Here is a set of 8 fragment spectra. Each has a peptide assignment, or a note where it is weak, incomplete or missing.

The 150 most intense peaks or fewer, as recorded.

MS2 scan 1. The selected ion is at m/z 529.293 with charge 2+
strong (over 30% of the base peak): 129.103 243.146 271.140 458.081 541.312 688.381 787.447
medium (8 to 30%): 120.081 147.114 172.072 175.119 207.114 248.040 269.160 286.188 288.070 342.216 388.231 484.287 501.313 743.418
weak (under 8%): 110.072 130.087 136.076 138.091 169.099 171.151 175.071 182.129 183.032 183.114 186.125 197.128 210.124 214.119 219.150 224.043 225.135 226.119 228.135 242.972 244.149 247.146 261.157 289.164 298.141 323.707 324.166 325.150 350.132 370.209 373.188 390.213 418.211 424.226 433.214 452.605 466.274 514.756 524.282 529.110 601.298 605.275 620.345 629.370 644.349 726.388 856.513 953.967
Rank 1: GGGVVFGPTPR(me)
Probability correct: 65%
Other possibilities: none close
Peak assignments: Imm-F 120.081, b3 172.072, int(GGV) 214.119, int(VF-CO) 219.150, a4 243.146, a4 M+1 244.149, int(VF) 247.146, y2-NH3 269.160, b4 271.140, y2 286.188, a5 342.216, b5 370.209, y4-H2O 466.274, y4 484.287, y5-NH3 524.282, y5 541.312, y6 688.381, y7 787.447

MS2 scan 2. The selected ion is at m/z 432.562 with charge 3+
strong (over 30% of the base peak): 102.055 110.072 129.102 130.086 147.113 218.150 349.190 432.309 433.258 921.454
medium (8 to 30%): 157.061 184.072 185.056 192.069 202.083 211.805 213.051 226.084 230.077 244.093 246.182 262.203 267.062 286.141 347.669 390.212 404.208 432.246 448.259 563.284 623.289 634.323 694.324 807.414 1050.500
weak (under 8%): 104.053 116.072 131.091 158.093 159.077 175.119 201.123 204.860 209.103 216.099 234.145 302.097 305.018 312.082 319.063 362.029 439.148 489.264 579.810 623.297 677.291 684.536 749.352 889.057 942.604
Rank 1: HARE(me)DAINEVK
Probability correct: 40%
Other possibilities: HAR(me)EDAINEVK (30%); HARED(me)AINEVK (20%)
The site of the modification is ambiguous.
Peak assignments, assuming the first: Imm-E 102.055, Imm-H 110.072, y1-H2O 129.102, y1-NH3 130.086, y1-NH3 M+1 131.091, y1 147.113, b2 209.103, int(NE-CO) 216.099, int(NE-H2O) 226.084, int(NE) 244.093, y2 246.182, b6++ 347.669, b7++ 404.208, y4 489.264, y10++ 579.810, b5 623.289, b6-NH3 677.291, b6 694.324, b7 807.414, b8 921.454, b9 1050.500

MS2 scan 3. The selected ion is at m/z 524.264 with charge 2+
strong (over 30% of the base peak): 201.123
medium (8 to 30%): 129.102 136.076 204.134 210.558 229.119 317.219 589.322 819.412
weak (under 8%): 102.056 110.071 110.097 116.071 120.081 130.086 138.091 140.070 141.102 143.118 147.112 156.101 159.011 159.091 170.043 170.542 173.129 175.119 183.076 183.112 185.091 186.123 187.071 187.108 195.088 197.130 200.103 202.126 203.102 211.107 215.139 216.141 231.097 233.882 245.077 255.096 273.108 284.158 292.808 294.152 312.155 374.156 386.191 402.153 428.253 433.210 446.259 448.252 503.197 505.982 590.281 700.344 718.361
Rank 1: DLTEE(me)ELGK
Probability correct: 85%
Other possibilities: none close
Peak assignments: Imm-E 102.056, y1-H2O 129.102, y1-NH3 130.086, y1 147.112, y2-H2O 186.123, y2-NH3 187.108, int(LT-H2O) 197.130, a2 201.123, a2 M+1 202.126, int(TE-CO) 203.102, y2 204.134, b2-H2O 211.107, int(LT) 215.139, int(LT) M+1 216.141, b2 229.119, int(TE) 231.097, int(EE(me)-H2O) 255.096, int(EE(me)) 273.108, b3-H2O 312.155, y3 317.219, int(TEE(me)) 374.156, int(E(me)EL) 386.191, int(EE(me)E) 402.153, y4-H2O 428.253, y4 446.259, int(TEE(me)E) 503.197, y5 589.322, y6-H2O 700.344, y6 718.361, y7 819.412

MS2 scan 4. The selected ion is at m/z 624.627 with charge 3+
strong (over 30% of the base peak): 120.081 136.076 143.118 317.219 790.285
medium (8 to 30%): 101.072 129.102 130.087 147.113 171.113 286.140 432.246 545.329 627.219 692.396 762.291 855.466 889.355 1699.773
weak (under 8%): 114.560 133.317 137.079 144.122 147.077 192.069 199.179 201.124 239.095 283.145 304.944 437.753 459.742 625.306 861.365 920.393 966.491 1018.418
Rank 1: GISSEEYVQYFLDGLK plus an aluminium ion in place of three protons (+23.958 Da), site not determined
Probability correct: 90%
Other possibilities: none close
Peak assignments: Imm-Q 101.072, Imm-F 120.081, y1-H2O 129.102, y1-NH3 130.087, Imm-Y 136.076, Imm-Y M+1 137.079, a2 143.118, a2 M+1 144.122, y1 147.113, b2 171.113, int(IS) 201.124, int(LDG) 286.140, y3 317.219, y4 432.246, y5 545.329, b6 627.219, y6 692.396, a7 762.291, b7 790.285, y7 855.466, b8 889.355, y8-NH3 966.491

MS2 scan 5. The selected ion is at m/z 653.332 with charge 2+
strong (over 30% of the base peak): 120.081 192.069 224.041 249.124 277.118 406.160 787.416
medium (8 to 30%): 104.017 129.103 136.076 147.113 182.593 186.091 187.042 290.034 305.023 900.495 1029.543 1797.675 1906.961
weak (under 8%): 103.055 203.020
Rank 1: FEELPE(me)ETVAK
Probability correct: 20%
Other possibilities: FEELPEE(me)TVAK (20%)
The site of the modification is ambiguous.
Peak assignments, assuming the first: Imm-F 120.081, y1-H2O 129.103, y1 147.113, a2 249.124, b2 277.118, b3 406.160, y7 787.416, y8 900.495, y9 1029.543

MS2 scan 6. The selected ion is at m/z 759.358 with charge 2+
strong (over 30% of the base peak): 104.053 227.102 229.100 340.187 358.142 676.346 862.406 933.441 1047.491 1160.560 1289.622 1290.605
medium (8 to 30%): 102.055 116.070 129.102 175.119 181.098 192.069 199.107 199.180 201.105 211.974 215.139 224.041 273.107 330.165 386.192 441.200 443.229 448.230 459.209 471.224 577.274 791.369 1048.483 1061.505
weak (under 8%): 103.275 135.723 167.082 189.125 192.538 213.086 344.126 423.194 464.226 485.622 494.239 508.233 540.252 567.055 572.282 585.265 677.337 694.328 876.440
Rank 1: unidentified

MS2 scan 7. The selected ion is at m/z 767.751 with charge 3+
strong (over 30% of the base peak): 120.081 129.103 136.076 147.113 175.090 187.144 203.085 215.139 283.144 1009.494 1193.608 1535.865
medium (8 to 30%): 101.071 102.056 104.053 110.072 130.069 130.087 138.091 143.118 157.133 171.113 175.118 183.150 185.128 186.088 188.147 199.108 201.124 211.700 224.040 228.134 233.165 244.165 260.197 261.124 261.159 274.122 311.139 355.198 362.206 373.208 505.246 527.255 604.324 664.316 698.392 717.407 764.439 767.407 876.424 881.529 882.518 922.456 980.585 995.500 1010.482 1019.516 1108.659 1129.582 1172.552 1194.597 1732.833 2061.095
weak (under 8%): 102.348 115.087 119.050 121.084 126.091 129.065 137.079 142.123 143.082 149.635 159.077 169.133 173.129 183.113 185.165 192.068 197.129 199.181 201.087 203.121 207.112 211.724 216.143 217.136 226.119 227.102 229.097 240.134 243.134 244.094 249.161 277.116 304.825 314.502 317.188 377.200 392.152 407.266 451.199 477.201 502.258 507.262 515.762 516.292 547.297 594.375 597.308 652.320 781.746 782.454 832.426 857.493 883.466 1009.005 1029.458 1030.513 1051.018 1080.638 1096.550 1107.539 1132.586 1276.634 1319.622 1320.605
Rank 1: VRPQLSTVVQPTYDIGAVAMR
Probability correct: 99%
Other possibilities: none close
Peak assignments: Imm-Q 101.071, Imm-M 104.053, b2-NH3++ 120.081, Imm-Y 136.076, Imm-Y M+1 137.079, y1 175.118, int(GAV) 228.134, y3 377.200, int(PTYD) 477.201, y5 547.297, b5 594.375, y11++ 597.308, y6 604.324, y12-H2O++ 652.320, y7 717.407, b7-H2O 764.439, b7 782.454, y8 832.426, b8 881.529, b9 980.585, y9 995.500, y10 1096.550, b10 1108.659, y11 1193.608

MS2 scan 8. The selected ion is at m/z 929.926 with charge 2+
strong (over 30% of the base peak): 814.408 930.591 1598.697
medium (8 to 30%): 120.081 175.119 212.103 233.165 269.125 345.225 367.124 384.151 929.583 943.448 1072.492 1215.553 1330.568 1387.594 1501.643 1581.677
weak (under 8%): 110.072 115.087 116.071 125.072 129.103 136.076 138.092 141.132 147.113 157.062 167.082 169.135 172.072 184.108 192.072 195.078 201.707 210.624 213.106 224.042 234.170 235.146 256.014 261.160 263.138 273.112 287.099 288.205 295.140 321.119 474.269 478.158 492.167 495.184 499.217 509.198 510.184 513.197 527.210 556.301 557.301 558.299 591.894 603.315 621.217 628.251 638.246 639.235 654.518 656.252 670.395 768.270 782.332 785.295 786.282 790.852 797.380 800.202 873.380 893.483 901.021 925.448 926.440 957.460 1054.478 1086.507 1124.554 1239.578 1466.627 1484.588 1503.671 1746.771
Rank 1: IFPNGDE(me)EEPNEEGLR
Probability correct: 80%
Other possibilities: IFPNGDEE(me)EPNEEGLR (10%)
The site of the modification is ambiguous.
Peak assignments, assuming the first: Imm-F 120.081, int(NG) 172.072, y1 175.119, int(PN-CO) 184.108, int(PN) 212.103, int(PN) M+1 213.106, a2 233.165, a2 M+1 234.170, b2 261.160, int(PNG) 269.125, int(NGD) 287.099, y2 288.205, y3 345.225, int(PNGD) 384.151, y4 474.269, int(PNGDE(me)) 527.210, y5 603.315, int(PNGDE(me)E) 656.252, y14-H2O++ 790.852, y7-NH3 797.380, y7 814.408, y15++ 873.380, y8 943.448, y9-H2O 1054.478, y9 1072.492, y10 1215.553, y11 1330.568, y12 1387.594, y13 1501.643, y14-NH3 1581.677, y14 1598.697

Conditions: Species: Bacillus subtilis subsp. subtilis str. 168. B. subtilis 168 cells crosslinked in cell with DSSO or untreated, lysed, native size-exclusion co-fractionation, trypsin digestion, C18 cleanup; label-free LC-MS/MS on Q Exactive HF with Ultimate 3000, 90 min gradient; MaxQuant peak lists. enzyme=trypsin.